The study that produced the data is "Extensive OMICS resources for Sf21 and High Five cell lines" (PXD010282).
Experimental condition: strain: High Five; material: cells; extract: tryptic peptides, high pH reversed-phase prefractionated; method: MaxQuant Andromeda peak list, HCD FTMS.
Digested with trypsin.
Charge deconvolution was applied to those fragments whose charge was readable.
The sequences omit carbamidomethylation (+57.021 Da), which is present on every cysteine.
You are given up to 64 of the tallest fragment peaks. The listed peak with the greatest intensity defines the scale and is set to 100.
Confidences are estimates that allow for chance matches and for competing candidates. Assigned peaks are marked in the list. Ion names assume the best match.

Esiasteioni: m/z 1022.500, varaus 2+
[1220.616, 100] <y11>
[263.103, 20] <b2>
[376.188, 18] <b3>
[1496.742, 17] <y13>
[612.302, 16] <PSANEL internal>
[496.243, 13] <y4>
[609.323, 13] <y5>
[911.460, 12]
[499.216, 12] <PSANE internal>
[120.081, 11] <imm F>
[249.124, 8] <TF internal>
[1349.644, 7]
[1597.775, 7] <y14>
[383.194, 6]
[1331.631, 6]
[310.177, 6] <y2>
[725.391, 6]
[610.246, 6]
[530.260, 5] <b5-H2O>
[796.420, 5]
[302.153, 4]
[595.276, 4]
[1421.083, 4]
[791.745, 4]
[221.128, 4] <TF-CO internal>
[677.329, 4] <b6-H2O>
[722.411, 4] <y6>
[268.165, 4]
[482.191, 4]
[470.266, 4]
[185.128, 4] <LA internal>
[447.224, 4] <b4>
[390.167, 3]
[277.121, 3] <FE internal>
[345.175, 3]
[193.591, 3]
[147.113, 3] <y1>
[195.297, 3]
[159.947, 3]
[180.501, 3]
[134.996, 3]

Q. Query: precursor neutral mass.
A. Result 2042.985 Da; calc: (m/z − 1.00728) × 2.

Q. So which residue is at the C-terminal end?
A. Lysine (K)

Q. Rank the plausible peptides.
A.
1. FDLATFEPSANELIADYK (0.99)